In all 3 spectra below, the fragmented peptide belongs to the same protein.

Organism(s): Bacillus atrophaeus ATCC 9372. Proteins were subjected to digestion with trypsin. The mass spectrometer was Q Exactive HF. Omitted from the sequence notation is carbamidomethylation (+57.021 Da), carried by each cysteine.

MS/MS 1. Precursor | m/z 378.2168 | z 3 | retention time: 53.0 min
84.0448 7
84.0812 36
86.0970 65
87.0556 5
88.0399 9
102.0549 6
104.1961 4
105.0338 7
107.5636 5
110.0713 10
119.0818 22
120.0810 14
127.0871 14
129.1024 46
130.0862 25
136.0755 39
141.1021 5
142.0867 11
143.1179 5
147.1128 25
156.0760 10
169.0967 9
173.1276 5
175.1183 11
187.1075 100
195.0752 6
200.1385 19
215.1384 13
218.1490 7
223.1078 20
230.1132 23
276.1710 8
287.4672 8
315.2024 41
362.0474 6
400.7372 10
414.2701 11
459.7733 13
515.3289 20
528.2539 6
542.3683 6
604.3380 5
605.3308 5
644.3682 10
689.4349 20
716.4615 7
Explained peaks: imm Q-NH3 (84.0448), imm K-NH3 (84.0812), a1 (88.0399), imm F (120.0810), y1-H2O (129.1024), y1-NH3 (130.0862), y1 (147.1128), a2 (187.1075), y2-H2O (200.1385), y2 (218.1490), y3 (315.2024), y7-NH3++ (400.7372), y4 (414.2701), y8++ (459.7733), y5 (542.3683), y6 (689.4349)
Peptide: DVTQFKVPAK 99%

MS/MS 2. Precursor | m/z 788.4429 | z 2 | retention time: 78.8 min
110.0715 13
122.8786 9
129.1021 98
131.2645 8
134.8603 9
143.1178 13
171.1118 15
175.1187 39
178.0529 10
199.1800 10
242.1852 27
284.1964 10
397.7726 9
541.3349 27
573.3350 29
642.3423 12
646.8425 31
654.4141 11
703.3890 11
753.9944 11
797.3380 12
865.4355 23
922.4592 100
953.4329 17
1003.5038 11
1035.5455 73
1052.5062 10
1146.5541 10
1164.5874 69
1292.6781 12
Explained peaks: a2 (143.1178), b2 (171.1118), y1 (175.1187), internal LK (242.1852), b3 (284.1964), b5 (541.3349), y5 (573.3350), b12-NH3++ (642.3423), y11++ (646.8425), b6 (654.4141), y12++ (703.3890), y7 (865.4355), y8 (922.4592), y9 (1035.5455), y10 (1164.5874), y11 (1292.6781)
Peptide: GILKELGYEPTVTR 99%

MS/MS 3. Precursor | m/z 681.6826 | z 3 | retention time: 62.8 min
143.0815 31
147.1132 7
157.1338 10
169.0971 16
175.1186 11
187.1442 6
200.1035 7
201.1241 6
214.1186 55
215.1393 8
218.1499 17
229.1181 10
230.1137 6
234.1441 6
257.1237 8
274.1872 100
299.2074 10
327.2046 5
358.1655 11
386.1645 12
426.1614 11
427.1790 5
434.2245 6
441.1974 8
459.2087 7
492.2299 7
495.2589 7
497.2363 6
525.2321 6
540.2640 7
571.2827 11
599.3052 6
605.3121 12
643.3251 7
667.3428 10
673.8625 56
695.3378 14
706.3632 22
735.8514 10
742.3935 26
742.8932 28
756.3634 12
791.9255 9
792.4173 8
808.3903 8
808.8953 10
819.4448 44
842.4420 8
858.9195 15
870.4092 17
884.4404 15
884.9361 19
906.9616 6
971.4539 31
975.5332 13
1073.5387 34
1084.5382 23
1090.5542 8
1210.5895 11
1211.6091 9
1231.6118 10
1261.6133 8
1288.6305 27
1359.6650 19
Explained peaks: b2 (143.0815), y1 (147.1132), y2-NH3 (201.1241), b3 (214.1186), y2 (218.1499), internal TGA (230.1137), internal GAQ (257.1237), a4 (299.2074), b4 (327.2046), y4 (434.2245), y5 (571.2827), b8-NH3 (667.3428), y14-NH3++ (735.8514), y7 (756.3634), y16++ (808.3903), y16++ isotope (808.8953), y17++ (858.9195), y8 (870.4092), y9 (971.4539), y10 (1084.5382), y11 (1231.6118), y12 (1288.6305), y13 (1359.6650)
Peptide: AAALTGAQAGFLTNGQHTDAK 99%

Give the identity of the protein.
Aspartokinase (BATR1942_06185, A0ABN3Z9D3).

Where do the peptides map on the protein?
AAALTGAQAGFLTNGQHTDAK (97-117), DVTQFKVPAK (270-279), GILKELGYEPTVTR (324-337).

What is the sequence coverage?
The coverage comes to 45 of 404 residues, or 11%.